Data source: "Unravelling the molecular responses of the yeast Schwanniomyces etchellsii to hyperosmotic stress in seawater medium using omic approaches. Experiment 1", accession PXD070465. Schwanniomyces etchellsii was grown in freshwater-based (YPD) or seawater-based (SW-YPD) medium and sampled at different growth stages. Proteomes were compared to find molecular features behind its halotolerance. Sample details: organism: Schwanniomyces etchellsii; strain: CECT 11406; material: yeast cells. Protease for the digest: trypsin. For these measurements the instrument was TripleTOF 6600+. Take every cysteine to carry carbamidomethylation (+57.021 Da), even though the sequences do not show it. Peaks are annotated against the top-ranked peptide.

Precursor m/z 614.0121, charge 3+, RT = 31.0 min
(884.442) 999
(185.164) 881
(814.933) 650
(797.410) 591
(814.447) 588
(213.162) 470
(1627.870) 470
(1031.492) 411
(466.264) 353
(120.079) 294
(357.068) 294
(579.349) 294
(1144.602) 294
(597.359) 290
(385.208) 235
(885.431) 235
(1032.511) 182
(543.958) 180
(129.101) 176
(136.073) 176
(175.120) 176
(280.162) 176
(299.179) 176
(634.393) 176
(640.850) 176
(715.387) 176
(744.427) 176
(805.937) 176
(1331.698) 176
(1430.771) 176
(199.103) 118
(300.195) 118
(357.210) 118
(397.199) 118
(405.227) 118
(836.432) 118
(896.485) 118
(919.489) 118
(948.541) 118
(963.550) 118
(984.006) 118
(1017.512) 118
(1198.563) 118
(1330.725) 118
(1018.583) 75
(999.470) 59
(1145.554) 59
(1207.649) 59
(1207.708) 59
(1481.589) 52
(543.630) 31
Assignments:
797.410,y(7)
884.442,y(8)
1144.602,y(10)
1330.725,y(12)
715.387,y(13)(2+)
1627.870,y(15)
814.447,y(15)(2+)
213.162,b(2)
597.359,b(6)
129.101,y(1)-H2O
805.937,y(15)-NH3(2+)
579.349,b(6)-H2O
185.164,a(2)
385.208,int(PTVS)
120.079,Imm-F
Peptide call: VLPTVSVLFSGEIDHVK
ID confidence: fairly high, 90%
Modified residues: none; Molecular formula: C85H138N20O25; Calculated mass: 1839.0142 Da; Error: +0.1 ppm; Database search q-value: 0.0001